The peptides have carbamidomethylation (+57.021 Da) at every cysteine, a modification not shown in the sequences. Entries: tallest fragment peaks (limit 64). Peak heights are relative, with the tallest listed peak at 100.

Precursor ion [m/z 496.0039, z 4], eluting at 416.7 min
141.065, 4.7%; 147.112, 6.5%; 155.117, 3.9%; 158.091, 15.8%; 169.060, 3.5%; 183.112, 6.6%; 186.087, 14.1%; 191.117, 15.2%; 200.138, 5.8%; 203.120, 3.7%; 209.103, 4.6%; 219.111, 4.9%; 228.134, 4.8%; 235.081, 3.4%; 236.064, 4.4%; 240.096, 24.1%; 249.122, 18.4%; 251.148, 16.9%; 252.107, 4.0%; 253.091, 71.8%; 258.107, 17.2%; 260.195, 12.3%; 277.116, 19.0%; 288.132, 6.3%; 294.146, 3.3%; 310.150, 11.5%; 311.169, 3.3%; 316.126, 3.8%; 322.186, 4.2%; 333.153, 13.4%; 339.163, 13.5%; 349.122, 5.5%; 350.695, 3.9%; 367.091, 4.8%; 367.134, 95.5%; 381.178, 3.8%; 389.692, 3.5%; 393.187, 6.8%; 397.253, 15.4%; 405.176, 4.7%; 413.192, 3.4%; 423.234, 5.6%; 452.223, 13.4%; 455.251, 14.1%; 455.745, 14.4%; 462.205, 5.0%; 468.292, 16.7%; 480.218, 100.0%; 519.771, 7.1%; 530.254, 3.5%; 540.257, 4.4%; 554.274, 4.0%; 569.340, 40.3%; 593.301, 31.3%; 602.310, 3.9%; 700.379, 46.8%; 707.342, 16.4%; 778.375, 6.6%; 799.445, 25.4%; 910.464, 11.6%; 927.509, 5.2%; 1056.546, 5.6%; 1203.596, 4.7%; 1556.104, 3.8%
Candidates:
#1 DHNLLNAFEQVMTAHLK - very high
Modified residues: none | Cleavages seen: 15 of 16 | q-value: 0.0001
Explained peaks:
147.112 → y1
260.195 → y2
397.253 → y3
468.292 → y4
569.340 → y5
700.379 → y6
350.695 → y6++
799.445 → y7
927.509 → y8
1056.546 → y9
602.310 → y10++
253.091 → b2
367.134 → b3
480.218 → b4
593.301 → b5
707.342 → b6
778.375 → b7
389.692 → b7++
455.251 → y8-H2O++
455.745 → y8-NH3++
519.771 → y9-H2O++
235.081 → b2-H2O
349.122 → b3-H2O
462.205 → b4-H2O
381.178 → b7-NH3++
452.223 → a4
158.091 → NA-CO internal
186.087 → NA internal
191.117 → AF-CO internal
200.138 → NL-CO internal
209.103 → AH internal
219.111 → AF internal
228.134 → NL internal
240.096 → EQ-H2O internal
249.122 → FE-CO internal
251.148 → HL internal
252.107 → HN internal
258.107 → EQ internal
277.116 → FE internal
310.150 → TAH internal
322.186 → AHL internal
333.153 → NAF internal
405.176 → FEQ internal
423.234 → TAHL internal

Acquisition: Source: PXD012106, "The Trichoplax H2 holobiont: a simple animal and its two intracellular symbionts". The sample was obtained from Trichoplax sp. H2. The sample was digested using trypsin. Spectra were acquired by HCD fragmentation; the instrument was Q Exactive.